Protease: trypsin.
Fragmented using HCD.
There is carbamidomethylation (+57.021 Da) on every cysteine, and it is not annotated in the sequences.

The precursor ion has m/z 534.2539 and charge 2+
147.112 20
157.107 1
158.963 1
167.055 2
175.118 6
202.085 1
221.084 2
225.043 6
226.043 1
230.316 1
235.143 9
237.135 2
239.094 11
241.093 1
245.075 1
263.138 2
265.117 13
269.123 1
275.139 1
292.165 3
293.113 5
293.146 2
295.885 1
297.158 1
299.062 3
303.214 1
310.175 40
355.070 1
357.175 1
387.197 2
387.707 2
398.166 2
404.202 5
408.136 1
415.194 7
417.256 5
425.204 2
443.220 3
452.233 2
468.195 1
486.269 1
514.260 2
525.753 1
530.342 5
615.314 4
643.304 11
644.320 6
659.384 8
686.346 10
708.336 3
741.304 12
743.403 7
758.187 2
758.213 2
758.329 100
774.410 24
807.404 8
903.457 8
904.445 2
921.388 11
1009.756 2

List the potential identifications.
REEVEDYK
How sure: 99%

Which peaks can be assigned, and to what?
758.329 is b6; 310.175 is y2; 147.112 is y1; 741.304 is b6-NH3; 643.304 is b5; 921.388 is b7; 415.194 is b3; 292.165 is y2-H2O; 514.260 is b4; 387.197 is a3; 425.204 is y3; 293.146 is y2-NH3; 398.166 is b3-NH3; 408.136 is internal-EDY; 486.269 is a4; 269.123 is b2-NH3; 245.075 is internal-ED

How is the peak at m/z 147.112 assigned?
The m/z 147.112 peak is y1, meaning the last residue (K), charge 1+.

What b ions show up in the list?
b3, b4, b5, b6 and b7.

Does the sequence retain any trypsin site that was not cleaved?
Total missed: 1 (after R1).